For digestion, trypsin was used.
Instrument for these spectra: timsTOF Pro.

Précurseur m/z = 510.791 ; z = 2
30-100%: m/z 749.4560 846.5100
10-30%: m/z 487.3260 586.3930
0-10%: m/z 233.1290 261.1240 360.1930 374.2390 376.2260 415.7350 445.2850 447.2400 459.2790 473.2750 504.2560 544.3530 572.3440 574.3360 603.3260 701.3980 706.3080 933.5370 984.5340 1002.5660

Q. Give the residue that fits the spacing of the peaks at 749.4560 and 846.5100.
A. The gap is 97.0540, which matches proline (P), residue mass 97.0528.

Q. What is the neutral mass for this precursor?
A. The value is 1019.567 Da, the product of (m/z − 1.00728) and 2.

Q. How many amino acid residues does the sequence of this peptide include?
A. The peptide is 9 residues long.

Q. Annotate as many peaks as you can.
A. 374.2390 y3; 487.3260 y4; 586.3930 y5; 749.4560 y6; 846.5100 y7; 933.5370 y8; 233.1290 int PY-CO; 261.1240 int PY; 360.1930 int PYV; 376.2260 int YVI; 473.2750 int PYVI; 572.3440 int PYVIV

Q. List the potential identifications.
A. SSPYVIVQK [confident, 99%]

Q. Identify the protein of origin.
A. Uncharacterized protein (AM587_10004340, A0A0W8CW84), residues 265 to 273; the same sequence is also encoded elsewhere (other genes: 2).

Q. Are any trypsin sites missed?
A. None present.

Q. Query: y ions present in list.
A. y3, y4, y5, y6, y7 and y8.

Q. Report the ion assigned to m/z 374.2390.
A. The ion y3 gives the peak at m/z 374.2390; it corresponds to the last 3 residues (VQK), charge 1+.